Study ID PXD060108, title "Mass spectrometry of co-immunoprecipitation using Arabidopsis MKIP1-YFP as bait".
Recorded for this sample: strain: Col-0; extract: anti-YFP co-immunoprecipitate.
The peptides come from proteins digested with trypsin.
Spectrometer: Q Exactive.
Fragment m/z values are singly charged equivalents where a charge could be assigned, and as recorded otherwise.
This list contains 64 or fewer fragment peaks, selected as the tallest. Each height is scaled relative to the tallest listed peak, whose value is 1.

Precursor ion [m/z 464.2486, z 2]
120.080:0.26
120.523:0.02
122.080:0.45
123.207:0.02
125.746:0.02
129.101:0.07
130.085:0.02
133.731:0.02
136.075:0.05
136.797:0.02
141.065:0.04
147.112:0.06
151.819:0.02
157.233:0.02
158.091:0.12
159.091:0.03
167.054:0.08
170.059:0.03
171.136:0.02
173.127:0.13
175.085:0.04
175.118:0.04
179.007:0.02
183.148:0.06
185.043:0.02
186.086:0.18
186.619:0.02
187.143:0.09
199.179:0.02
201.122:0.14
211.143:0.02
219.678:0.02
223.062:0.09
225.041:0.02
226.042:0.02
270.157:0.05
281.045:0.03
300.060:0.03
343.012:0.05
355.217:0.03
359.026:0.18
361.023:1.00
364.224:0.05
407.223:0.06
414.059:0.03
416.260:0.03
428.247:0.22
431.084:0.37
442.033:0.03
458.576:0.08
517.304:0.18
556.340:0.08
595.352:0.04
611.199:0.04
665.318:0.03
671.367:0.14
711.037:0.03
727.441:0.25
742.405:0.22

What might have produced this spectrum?
NAADKPPSK 99%

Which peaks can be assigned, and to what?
{"y1-H2O": 129.101, "y1-NH3": 130.085, "y1": 147.112, "a2": 158.091, "b2": 186.086, "y5-NH3++": 270.157, "y8++": 407.223, "y4": 428.247, "y5": 556.340, "y6": 671.367, "y7": 742.405}

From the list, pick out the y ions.
y1, y4, y5, y6, y7 and y8.

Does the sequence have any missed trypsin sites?
There are none.

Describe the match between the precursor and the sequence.
Expected m/z 464.2483; deviation +0.5 ppm.